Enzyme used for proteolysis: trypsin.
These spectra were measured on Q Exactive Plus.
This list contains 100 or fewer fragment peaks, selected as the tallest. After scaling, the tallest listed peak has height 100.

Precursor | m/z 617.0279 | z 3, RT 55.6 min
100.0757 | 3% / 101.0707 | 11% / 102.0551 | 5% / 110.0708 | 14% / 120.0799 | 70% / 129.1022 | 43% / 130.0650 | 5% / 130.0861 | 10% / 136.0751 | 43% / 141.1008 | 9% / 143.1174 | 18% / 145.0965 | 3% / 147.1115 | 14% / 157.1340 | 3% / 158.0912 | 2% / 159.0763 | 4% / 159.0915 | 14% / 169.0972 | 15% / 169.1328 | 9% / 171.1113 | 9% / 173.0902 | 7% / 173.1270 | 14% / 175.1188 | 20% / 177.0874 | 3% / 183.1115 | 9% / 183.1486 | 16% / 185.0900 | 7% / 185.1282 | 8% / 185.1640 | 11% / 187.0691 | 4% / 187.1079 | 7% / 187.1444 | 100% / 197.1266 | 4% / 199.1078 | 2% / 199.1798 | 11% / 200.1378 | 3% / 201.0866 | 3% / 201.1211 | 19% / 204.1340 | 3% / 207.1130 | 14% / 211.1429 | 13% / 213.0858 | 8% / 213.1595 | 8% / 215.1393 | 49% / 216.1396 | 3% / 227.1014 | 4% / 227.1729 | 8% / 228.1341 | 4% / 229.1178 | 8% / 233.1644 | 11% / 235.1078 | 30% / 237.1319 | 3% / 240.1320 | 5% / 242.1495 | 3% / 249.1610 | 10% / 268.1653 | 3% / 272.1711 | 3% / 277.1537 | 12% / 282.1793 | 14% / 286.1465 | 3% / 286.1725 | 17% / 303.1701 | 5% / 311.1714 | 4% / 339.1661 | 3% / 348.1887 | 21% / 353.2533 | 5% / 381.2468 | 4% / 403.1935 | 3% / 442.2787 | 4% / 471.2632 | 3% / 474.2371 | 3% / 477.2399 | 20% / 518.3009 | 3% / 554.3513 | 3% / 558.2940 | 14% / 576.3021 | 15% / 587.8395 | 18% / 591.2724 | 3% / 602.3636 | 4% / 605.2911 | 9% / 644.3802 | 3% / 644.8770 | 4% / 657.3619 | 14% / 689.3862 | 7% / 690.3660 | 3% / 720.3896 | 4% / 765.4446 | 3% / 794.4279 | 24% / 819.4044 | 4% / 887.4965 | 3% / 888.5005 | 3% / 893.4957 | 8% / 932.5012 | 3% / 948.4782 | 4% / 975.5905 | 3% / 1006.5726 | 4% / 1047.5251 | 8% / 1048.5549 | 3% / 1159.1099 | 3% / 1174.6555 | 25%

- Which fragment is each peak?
  y1 +R	175.1188
y2 +P	272.1711
y4 +AQ	471.2632
y5 +S	558.2940
y6 +V	657.3619
y7 +H	794.4279
y8 +V	893.4957
y9 +L	1006.5726
y11 +PA	1174.6555
y11(2+)	587.8395
y12(2+) +L	644.3802
b2 +TL	215.1393
b3 +A	286.1725
y1-NH3	158.0912
b2-H2O	197.1266
b3-H2O	268.1653
a2	187.1444
internal-LPA	282.1793
internal-LAY	348.1887
internal-PALV	381.2468
immonium Q	101.0707
immonium H	110.0708
immonium Y	136.0751
y12(2+) 13C	644.8770

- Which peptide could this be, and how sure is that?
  {"TLAYLLPALVHVSAQPR": 0.99}

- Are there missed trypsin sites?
  None.

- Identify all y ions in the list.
  y1, y2, y4, y5, y6, y7, y8, y9, y11 and y12.

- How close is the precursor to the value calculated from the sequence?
  Taking 617.0280 as the calculated m/z, the error equals -0.2 ppm.

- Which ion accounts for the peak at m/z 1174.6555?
  The m/z 1174.6555 peak is y11, meaning the last 11 residues (PALVHVSAQPR), charge 1+.